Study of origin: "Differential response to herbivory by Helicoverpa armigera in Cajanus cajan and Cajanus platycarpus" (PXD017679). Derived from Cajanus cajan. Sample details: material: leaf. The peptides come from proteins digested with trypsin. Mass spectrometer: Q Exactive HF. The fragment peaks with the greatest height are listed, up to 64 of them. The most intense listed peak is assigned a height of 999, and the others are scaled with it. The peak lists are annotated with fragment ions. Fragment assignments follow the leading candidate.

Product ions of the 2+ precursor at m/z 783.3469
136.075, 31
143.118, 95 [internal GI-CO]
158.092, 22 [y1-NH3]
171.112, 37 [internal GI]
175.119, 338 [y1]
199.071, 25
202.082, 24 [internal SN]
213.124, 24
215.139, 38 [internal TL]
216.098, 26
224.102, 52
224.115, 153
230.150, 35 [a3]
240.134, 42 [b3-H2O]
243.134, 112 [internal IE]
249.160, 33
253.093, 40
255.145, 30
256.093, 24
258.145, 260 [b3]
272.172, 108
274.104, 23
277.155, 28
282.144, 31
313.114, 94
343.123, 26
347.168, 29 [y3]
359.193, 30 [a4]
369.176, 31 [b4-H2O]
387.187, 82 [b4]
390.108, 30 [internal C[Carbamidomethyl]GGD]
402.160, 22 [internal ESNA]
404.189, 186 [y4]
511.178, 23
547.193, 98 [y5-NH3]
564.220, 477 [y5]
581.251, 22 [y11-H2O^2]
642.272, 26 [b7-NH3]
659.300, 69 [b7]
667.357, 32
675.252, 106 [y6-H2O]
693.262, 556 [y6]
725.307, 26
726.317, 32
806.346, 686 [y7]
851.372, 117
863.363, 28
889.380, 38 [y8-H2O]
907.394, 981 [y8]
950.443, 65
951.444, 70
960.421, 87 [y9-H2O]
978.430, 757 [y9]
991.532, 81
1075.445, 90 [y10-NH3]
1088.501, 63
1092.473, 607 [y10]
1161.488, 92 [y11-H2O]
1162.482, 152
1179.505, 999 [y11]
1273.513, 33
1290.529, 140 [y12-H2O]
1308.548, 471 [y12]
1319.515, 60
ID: SGIESNATLEC[Carbamidomethyl]GGDR
Probability correct: 99%
Modified residues: carbamidomethylation on C11; Theoretical neutral mass: 1564.6787 Da; Error: +0.3 ppm; Matched intensity: 83%; Bond coverage: 11 of 14; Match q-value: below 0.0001